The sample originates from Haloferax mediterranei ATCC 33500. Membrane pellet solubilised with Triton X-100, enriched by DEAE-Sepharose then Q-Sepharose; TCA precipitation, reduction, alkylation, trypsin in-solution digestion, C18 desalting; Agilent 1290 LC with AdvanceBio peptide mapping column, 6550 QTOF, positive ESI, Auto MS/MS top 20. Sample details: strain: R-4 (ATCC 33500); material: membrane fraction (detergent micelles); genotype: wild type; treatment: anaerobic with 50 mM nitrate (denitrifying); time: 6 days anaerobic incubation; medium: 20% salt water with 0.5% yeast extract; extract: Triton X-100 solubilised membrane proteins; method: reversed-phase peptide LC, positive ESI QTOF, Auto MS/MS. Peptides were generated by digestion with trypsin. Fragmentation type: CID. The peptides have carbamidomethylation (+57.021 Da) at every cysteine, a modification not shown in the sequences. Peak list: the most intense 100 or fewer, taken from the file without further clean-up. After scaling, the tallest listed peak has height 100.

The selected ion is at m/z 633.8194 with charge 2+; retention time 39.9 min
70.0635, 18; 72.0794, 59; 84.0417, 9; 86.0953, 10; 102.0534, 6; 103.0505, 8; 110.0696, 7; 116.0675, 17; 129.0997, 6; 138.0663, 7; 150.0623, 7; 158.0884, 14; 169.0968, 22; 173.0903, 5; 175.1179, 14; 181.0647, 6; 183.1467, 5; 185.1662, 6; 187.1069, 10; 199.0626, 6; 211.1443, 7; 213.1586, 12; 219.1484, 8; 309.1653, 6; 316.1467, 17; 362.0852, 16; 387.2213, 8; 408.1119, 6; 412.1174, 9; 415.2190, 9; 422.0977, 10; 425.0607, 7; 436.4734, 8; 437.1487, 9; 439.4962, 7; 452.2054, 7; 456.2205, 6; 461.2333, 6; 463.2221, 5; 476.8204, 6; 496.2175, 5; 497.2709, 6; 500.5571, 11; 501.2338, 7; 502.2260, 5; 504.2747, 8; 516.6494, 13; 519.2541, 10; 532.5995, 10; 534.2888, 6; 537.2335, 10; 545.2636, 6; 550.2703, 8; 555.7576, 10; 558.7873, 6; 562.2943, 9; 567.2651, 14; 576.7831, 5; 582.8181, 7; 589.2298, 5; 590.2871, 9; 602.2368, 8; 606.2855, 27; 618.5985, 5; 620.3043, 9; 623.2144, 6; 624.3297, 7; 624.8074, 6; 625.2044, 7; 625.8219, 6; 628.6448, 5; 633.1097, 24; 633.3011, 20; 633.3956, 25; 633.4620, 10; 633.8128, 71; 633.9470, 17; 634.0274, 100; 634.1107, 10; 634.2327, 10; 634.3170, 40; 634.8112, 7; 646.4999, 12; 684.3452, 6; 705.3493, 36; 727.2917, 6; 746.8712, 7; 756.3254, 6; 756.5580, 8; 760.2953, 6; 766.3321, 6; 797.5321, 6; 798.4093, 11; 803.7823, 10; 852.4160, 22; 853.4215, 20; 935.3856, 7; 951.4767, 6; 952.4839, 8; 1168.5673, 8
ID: VSEVFVSTNER
Conf.: 0.99
PTMs: none
Chemical formula: C54H87N15O20
Error: -0.7 ppm
Source protein: Glucose-1-phosphate thymidylyltransferase (graD, I3R3I7)
Position in protein: 47-57
Neutral mass: 1265.624 Da
Order not shown by the fragments: V1-S2, T8-E10
Peak assignments: 72.0794 = imm(V); 102.0534 = imm(E); 169.0968 = b2-H2O; 175.1179 = y1; 187.1069 = b2; 316.1467 = b3; 387.2213 = a4; 415.2190 = b4; 501.2338 = y4-H2O; 502.2260 = y4-NH3; 519.2541 = y4; 534.2888 = a5; 562.2943 = b5; 606.2855 = y5; 624.8074 = precursor-H2O++; 633.8128 = precursor++; 705.3493 = y6; 852.4160 = y7; 853.4215 = y7 13C; 951.4767 = y8